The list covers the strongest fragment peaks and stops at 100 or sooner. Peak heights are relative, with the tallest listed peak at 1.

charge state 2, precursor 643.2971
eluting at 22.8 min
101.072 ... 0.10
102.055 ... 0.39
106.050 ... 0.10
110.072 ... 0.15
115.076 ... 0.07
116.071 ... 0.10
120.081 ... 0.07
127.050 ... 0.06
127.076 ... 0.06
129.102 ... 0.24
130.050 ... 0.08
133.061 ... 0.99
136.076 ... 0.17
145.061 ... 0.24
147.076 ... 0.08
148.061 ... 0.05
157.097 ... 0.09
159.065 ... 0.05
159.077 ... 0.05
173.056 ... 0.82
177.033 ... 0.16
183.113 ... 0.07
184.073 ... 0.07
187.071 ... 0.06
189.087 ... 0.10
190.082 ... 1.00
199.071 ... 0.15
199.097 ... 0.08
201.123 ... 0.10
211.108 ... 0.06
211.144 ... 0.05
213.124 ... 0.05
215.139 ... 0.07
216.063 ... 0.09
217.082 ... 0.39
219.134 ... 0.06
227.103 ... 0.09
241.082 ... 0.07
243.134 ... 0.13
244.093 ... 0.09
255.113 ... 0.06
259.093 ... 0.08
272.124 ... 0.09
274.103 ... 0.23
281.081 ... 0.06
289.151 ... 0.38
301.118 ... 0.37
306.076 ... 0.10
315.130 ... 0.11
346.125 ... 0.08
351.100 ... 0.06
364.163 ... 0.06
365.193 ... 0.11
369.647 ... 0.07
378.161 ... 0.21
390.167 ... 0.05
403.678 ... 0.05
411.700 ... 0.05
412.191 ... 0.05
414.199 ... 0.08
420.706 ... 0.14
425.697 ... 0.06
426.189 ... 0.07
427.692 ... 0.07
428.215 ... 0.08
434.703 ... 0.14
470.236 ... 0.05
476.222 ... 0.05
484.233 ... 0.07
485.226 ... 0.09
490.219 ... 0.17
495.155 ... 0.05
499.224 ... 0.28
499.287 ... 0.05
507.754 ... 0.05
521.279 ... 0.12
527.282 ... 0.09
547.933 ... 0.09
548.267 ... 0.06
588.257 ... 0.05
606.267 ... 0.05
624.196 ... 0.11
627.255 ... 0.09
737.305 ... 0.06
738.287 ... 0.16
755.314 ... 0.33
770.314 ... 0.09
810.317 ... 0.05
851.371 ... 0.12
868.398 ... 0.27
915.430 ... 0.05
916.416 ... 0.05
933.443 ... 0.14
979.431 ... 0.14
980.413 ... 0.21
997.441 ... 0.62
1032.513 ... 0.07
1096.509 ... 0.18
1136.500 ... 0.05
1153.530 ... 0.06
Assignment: QVHM[+15.9949]DQLEVGN (secure)
Modifications: oxidation on M4; Theoretical neutral mass: 1284.5769 Da; Precursor error: +2.2 ppm; Cleavages seen: 7 of 10; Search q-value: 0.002; Neutral mass: 1284.580 Da
Marked peaks:
m/z 190.082: y(2)
m/z 133.061: y(1)
m/z 173.056: y(2)-NH3
m/z 997.441: b(8)
m/z 102.055: imm(E)
m/z 289.151: y(3)
m/z 755.314: b(6)
m/z 499.224: b(8)^2+
m/z 868.398: b(7)
m/z 129.102: VG-CO internal
m/z 980.413: b(8)-NH3
m/z 378.161: b(6)^2+
m/z 1096.509: b(9)
m/z 490.219: b(8)-H2O^2+
m/z 738.287: b(6)-NH3
m/z 110.072: imm(H)
m/z 979.431: b(8)-H2O
m/z 933.443: b(8)-CH4SO
m/z 434.703: b(7)^2+
m/z 243.134: LE internal
m/z 851.371: b(7)-NH3
m/z 365.193: b(3)
m/z 101.072: a(1)
m/z 272.124: y(3)-NH3
m/z 627.255: b(5)
m/z 244.093: DQ internal
m/z 157.097: VG internal
m/z 369.647: b(6)-NH3^2+
m/z 426.189: b(7)-NH3^2+
m/z 215.139: LE-CO internal
m/z 1032.513: b(9)-CH4SO
m/z 211.108: b(2)-NH3
m/z 425.697: b(7)-H2O^2+
m/z 1153.530: b(10)
m/z 737.305: b(6)-H2O
m/z 1136.500: b(10)-NH3

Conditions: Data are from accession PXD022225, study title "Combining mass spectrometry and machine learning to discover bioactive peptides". Taxon: Mus musculus. Sample conditions: material: brain; strain: C57BL/KS; genotype: Lepr db/+; health: lean control; time: age 15 weeks. No enzymatic digestion preceded the measurement of these peptides. Fragmentation by HCD.